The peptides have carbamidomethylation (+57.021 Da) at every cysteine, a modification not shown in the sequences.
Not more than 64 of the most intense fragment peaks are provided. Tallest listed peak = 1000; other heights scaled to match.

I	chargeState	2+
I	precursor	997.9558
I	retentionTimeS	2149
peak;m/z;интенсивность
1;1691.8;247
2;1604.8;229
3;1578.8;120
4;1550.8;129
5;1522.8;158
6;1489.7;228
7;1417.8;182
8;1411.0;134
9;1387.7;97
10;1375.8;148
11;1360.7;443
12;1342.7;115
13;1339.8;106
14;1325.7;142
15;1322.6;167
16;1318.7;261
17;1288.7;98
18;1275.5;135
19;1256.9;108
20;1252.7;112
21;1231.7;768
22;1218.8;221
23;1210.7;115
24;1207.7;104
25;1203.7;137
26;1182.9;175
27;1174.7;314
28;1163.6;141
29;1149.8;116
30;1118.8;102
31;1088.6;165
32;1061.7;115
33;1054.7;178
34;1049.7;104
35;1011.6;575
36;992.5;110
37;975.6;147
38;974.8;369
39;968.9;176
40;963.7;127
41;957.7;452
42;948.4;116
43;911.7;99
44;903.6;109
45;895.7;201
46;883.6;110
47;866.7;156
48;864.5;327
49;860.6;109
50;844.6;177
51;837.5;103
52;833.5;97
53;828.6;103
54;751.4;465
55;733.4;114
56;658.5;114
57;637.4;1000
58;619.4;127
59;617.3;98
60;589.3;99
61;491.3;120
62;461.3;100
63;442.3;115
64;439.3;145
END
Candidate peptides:
1) VGFSDEEGYFLNPTYEK, probability 99%
PTMs: none | Calculated mass: 1993.8945 Da | Mass error: +1.3 ppm | Backbone bonds with an ion: 12 of 16 | Order not shown by the fragments: G2-F3, P13-T14, Y15-K17
Peak labels:
637.4 y5
1231.7 y10
1011.6 y8
751.4 y6
1360.7 y11
864.5 y7
1174.7 y9
1691.8 y14
1604.8 y13
1489.7 y12
439.3 y3
948.4 y16^2+
1342.7 y11-18
733.4 y6-18
617.3 b6-18

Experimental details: Sample details: run type: fraction series; organism: Candidatus Nanohaloarchaeum antarcticus with Halorubrum lacusprofundi (enrichment co-culture); material: cells (whole cell protein extract); extract: SDS-PAGE gel slice, in-gel trypsin digest; fraction: gel slice 52-95 kDa. Digestion enzyme: trypsin. Run on Orbitrap Fusion Lumos. Low-resolution MS/MS; allow 0.5 m/z on fragment masses.